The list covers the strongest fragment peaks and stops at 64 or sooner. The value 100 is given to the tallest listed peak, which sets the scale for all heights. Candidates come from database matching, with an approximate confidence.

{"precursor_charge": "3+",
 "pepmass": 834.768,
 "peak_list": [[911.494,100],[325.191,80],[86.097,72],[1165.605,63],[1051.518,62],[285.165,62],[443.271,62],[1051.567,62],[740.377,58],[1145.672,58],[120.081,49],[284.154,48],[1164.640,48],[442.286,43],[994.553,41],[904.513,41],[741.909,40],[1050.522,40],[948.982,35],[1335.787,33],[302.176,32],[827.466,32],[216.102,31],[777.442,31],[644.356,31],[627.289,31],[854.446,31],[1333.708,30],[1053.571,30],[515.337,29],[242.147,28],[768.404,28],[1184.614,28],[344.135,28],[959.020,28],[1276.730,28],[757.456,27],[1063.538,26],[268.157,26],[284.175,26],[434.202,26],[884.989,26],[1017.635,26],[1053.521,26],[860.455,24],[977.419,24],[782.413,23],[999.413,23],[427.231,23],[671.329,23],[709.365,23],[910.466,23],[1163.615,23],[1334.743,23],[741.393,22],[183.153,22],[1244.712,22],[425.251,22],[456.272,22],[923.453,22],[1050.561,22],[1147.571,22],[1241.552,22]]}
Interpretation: IANQC(cam)MDPSLQVQLFIEILNR (good)
Mods: carbamidomethylation on C5
Molecular formula: C109H180N30O33S2
Theoretical neutral mass: 2501.2771 Da
Share of listed intensity explained: 17%
Backbone bonds with an ion: 6 of 20
Neutral mass: 2501.282 Da
Stretches of unproven order: I1-Q4, C5-Q11, Q13-L14, I16-E17, I18-R21
Peak assignments:
y4: 515.34
y6: 757.46
y7: 904.51
y9: 1145.67
y10: 1244.71
b4: 427.23
b9-H2O: 999.41
b11-NH3: 1241.55
immonium L/I: 86.10
immonium F: 120.08

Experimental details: Taxonomy: Homo sapiens. Deep one-shot shotgun proteome profiling of an adult human dermal fibroblast cell line using a two-meter monolithic silica C18 capillary column without prefractionation. Triplicate measurements were merged to build a customised protein database for a project on iPS cells. The digest was prepared with trypsin. What were the spectra measured on? TripleTOF 5600.